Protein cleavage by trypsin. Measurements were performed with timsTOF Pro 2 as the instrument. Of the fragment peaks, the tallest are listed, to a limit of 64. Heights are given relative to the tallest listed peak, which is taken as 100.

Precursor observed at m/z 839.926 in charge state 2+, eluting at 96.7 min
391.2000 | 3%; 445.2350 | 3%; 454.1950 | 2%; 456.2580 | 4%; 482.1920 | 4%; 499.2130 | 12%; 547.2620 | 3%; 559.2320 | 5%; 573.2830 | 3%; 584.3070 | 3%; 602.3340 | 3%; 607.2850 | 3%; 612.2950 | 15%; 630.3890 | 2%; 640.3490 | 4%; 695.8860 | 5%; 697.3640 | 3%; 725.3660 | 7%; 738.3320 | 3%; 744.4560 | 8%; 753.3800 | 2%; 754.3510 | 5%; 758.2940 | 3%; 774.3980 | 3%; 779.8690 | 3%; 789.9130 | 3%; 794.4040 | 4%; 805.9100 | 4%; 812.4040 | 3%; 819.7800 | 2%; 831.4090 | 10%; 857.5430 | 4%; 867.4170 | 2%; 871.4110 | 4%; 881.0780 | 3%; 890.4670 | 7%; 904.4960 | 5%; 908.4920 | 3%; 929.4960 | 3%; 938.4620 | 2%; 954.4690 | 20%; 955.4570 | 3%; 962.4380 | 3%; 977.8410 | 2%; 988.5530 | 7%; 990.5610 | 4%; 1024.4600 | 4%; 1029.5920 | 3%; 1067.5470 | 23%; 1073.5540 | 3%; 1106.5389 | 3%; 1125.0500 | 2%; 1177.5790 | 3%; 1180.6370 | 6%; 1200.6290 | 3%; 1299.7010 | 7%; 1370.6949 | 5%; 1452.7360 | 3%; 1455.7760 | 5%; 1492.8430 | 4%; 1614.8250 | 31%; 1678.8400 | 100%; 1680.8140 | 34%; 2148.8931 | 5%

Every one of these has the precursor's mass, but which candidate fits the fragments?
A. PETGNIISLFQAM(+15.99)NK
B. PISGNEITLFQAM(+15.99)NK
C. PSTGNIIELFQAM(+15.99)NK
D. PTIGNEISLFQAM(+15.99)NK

A, i.e. PETGNIISLFQAM(+15.99)NK.

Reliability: 0.99
Fragment assignments: 1678.8400: precursor+, 1067.5470: y9+, 954.4690: y8+, 612.2950: b6+, 499.2130: b5+, 831.4090: precursor-NH3++, 890.4670: y8-CH4SO+, 1180.6370: y10+, 754.3510: y6+, 794.4040: b8-H2O+, 482.1920: b5-NH3+, 812.4040: b8+, 1452.7360: y13+, 607.2850: y5+, 1200.6290: b11+